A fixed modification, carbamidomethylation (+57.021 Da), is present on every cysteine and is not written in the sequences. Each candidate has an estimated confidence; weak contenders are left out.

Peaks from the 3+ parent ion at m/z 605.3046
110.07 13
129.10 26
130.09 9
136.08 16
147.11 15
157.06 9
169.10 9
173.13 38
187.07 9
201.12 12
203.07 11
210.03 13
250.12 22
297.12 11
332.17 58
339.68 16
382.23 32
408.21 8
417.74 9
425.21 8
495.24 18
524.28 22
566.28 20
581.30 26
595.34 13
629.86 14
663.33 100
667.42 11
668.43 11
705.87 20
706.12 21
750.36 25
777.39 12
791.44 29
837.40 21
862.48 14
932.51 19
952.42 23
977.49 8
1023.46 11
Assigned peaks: 110.07 (imm(H)) | 129.10 (y1-H2O) | 130.09 (y1-NH3) | 147.11 (y1) | 169.10 (int(PA)) | 173.13 (a2) | 187.07 (int(AD)) | 201.12 (b2) | 203.07 (int(DS)) | 332.17 (y7++) | 339.68 (b7++) | 408.21 (y4) | 425.21 (b4) | 495.24 (y5) | 524.28 (b5) | 566.28 (y6) | 581.30 (b6) | 663.33 (y7) | 750.36 (y8) | 791.44 (b8) | 837.40 (y9) | 862.48 (b9) | 952.42 (y10) | 977.49 (b10) | 1023.46 (y11)
Leading candidate: SISHVGPIADSSPASSSSK (confidence 0.90)
Monoisotopic mass: 1812.8854 Da
Mass error: +3.6 ppm
Share of listed intensity explained: 70%
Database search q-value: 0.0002
Source protein: PHD finger protein 24 (PHF24, Q9UPV7)
Protein positions: 337-355
Taxon: Homo sapiens

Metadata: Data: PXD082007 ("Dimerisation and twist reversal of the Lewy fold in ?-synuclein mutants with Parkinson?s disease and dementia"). Taxon: Homo sapiens. Sample details: material: brain; extract: sarkosyl-insoluble fraction; method: label-free LC-MS/MS, Q Exactive Plus. Protease used: trypsin. The data were collected using HCD fragmentation.